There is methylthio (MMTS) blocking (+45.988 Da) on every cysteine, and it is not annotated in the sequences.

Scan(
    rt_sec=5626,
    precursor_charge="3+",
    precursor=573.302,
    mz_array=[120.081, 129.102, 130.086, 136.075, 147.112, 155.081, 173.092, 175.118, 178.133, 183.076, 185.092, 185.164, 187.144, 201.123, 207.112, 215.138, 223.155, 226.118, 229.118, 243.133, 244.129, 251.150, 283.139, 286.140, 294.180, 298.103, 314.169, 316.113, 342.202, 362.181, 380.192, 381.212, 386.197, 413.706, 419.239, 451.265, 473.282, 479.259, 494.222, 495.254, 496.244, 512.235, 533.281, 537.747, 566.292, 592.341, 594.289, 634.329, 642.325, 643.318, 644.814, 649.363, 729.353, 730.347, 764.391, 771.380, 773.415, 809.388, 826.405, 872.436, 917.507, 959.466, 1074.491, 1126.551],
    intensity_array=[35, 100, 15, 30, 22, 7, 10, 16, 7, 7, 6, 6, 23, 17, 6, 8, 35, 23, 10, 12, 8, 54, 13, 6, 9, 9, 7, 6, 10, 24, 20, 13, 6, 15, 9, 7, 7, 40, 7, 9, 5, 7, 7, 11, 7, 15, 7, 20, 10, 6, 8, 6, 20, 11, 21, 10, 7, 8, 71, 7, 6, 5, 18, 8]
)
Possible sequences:
  HLEVIGDKPSFNSFK (very strong)
Molecular formula: C79H120N20O23
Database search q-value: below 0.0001
Taxon: Saccharomyces cerevisiae
Peak identities: 129.102: y1-H2O, 826.405: y7, 251.150: b2, 479.259: b4, 120.081: imm(F), 223.155: a2, 362.181: b3-H2O, 147.112: y1, 764.391: b7, 380.192: b3, 729.353: y6, 201.123: int(EV-CO), 592.341: b5, 130.086: y1-NH3, 413.706: y7 2+, 381.212: y3, 243.133: int(LE), 229.118: int(EV), 342.202: int(LEV), 642.325: y5, 294.180: y2, 495.254: y4, 809.388: y7-NH3, 215.138: int(LE-CO), 1126.551: y10, 244.129: int(DK), 451.265: a4, 649.363: b6, 286.140: int(IGD), 185.092: int(PS)
Probably co-isolated: EADLTIDSTHTNPFR (3+), giving 175.118: y1, 316.113: b3, 419.239: y3, 533.281: y4, 634.329: y5, 872.436: y7, 959.466: y8, 1074.491: y9

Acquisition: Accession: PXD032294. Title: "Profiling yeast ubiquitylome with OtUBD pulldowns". The sample originates from Saccharomyces cerevisiae. Sample conditions: material: whole cell lysate, affinity pulldown eluate; medium: YPD; time: mid-exponential phase. Enzymatic digestion was performed using trypsin. The instrument was Q Exactive.